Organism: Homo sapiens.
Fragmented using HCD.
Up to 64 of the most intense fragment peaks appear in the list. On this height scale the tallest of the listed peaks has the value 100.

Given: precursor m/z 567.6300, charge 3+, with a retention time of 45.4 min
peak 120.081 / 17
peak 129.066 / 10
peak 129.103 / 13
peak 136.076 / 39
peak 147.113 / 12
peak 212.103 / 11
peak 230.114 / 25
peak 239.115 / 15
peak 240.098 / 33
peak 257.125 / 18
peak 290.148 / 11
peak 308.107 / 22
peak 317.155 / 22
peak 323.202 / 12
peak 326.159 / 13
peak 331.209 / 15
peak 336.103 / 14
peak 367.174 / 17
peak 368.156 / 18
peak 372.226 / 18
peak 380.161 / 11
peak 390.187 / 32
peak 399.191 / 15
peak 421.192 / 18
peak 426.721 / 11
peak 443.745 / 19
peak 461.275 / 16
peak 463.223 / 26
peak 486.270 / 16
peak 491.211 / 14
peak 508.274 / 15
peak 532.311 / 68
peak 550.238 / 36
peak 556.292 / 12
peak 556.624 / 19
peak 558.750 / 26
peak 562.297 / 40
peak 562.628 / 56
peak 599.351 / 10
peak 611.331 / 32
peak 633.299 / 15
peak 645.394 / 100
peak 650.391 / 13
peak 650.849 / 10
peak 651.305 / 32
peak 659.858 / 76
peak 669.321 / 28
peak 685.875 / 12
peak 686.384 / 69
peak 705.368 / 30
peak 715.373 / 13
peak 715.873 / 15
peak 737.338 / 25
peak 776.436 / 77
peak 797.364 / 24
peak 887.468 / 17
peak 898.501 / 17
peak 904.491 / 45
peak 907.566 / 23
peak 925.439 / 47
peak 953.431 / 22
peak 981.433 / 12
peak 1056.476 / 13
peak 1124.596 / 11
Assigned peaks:
147.11 → y1
461.28 → y4
532.31 → y5
645.39 → y6
323.20 → y6++
776.44 → y7
904.49 → y8
239.12 → b2
669.32 → b6
399.19 → b7++
925.44 → b8
463.22 → b8++
1056.48 → b9
129.10 → y1-H2O
887.47 → y8-NH3
443.75 → y8-H2O++
651.31 → b6-H2O
326.16 → b6-H2O++
390.19 → b7-H2O++
Likeliest peptide: THLDTTQQMIANSLK
Confidence: 90%
Mods: none
Calculated monoisotopic mass: 1699.8563 Da
Error: +7.0 ppm
Matched intensity: 38%
Backbone bonds with an ion: 8 of 14
Observed mass: 1699.868 Da